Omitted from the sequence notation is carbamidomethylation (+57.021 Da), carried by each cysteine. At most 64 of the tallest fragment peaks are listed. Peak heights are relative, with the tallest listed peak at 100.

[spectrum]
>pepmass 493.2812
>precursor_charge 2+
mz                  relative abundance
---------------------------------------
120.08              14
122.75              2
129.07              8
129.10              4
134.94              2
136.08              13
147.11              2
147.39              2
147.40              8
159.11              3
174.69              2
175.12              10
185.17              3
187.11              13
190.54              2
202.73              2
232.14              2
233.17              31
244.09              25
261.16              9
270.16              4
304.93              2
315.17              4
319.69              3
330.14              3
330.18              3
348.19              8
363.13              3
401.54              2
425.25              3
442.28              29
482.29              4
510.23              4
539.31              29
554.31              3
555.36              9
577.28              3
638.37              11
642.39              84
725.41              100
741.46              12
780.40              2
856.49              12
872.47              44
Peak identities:
* 175.12 = y1 +R
* 232.14 = y2 +G
* 482.29 = y4 +HL
* 539.31 = y5 +G
* 270.16 = y5 2+
* 638.37 = y6 +V
* 319.69 = y6 2+
* 725.41 = y7 +S
* 872.47 = y8 +F
* 261.16 = b2 +IF
* 348.19 = b3 +S
* 330.18 = b3-H2O
* 233.17 = a2
* 159.11 = int SV-CO
* 187.11 = int SV
* 120.08 = immonium F
Ranking:
* IFSVGHLGR (confidence 0.99)
PTMs: none
Elemental formula: C45H72N14O11
Precursor error: -2.7 ppm
Matched intensity: 54%
Bonds covered: 7 of 8
Observed mass: 984.548 Da
Order taken from the database: H6-L7

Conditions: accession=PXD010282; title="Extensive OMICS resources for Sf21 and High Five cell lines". The study covers Spodoptera frugiperda and Trichoplusia ni. Recorded for this sample: strain: High Five; material: cells; extract: tryptic peptides, high pH reversed-phase prefractionated; method: MaxQuant Andromeda peak list, HCD FTMS. The protease used was trypsin. Note that fragments of known charge are reported as if singly charged.